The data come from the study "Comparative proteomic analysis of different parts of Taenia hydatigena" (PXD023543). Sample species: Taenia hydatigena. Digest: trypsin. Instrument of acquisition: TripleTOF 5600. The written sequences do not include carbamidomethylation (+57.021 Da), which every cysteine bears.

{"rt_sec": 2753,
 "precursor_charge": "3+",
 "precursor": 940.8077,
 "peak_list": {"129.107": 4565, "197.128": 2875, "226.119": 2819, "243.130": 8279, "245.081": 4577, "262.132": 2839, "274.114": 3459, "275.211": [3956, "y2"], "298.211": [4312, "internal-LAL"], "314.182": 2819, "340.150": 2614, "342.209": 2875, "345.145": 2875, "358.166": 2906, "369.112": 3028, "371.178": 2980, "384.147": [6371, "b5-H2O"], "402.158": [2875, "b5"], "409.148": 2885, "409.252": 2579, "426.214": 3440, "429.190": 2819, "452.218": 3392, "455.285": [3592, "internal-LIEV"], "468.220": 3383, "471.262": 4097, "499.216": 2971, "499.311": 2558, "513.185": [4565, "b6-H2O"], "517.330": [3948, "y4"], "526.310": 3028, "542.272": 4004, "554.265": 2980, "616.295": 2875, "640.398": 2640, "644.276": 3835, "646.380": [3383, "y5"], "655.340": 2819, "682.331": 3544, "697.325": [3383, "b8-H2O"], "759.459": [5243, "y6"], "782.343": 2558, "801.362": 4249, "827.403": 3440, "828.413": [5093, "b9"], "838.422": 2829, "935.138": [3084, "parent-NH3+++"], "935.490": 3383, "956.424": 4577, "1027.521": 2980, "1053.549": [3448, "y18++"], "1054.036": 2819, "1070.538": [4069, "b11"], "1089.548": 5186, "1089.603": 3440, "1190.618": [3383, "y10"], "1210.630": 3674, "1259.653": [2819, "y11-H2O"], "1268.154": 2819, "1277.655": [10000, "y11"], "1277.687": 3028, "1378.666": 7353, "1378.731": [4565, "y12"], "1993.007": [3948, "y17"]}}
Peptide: GAGTDELALIEVICTSTNSEIEELKK [0.90]
Modified residues: only the fixed ones | Monoisotopic mass: 2819.4110 Da | Precursor mass error: -3.5 ppm | Precursor neutral mass: 2819.401 Da | Residues the ladder does not order: G1-D5, E6-A8, I10-E11, V12-C14, T17-E20, E23-L24